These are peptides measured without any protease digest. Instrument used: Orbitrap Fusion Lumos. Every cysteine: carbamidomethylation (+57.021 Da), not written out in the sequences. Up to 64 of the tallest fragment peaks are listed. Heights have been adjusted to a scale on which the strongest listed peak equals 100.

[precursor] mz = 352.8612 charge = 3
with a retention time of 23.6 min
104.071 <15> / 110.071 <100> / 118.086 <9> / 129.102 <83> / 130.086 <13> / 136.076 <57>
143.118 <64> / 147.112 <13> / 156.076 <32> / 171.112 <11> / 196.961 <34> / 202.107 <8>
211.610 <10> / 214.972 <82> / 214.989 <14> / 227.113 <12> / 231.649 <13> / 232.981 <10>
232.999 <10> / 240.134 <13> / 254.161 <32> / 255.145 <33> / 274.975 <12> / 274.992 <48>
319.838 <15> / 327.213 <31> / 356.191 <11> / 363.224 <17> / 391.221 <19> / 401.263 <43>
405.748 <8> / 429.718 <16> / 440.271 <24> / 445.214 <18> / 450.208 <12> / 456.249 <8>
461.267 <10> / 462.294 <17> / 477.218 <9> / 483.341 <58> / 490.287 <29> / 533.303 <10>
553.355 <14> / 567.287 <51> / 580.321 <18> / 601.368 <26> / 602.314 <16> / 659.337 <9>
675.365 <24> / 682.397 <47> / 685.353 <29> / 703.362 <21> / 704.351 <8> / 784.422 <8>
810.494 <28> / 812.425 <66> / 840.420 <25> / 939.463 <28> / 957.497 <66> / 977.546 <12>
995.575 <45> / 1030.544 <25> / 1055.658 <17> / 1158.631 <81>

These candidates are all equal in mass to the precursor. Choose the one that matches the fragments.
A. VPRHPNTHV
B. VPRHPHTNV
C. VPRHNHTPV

A. Matched b and y ions per candidate: 7 for A, 5 for B and 5 for C.

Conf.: near certain
Explained peaks:
110.071: imm. H
118.086: y1
255.145: y2
319.838: y8+++
356.191: y3
462.294: a4
490.287: b4
567.287: y5
704.351: y6
784.422: b7-H2O
957.497: y8